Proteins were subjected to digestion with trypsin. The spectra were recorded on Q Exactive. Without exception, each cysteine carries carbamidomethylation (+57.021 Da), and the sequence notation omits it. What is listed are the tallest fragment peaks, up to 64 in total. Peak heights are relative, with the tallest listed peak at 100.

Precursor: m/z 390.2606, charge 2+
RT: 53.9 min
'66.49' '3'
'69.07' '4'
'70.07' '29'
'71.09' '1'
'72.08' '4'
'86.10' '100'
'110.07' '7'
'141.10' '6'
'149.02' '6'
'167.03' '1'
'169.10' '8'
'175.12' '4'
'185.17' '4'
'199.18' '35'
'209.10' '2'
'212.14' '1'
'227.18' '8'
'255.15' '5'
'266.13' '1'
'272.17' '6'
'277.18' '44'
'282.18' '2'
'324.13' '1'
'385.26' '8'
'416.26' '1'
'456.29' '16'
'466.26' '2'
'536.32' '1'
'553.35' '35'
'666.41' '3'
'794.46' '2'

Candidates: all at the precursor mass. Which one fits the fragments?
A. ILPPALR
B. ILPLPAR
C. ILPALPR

Answer: C, ILPALPR. How many b and y ions does each candidate match? 5 for A, 5 for B and 7 for C.

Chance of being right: 99%
Interpreted peaks:
86.10	imm L/I
277.18	y5^2
553.35	y5
199.18	a2
70.07	imm P
456.29	y4
385.26	y3
169.10	internal PA
227.18	b2
272.17	y2
141.10	internal PA-CO
255.15	y2-NH3
175.12	y1
282.18	internal LPA
536.32	y5-NH3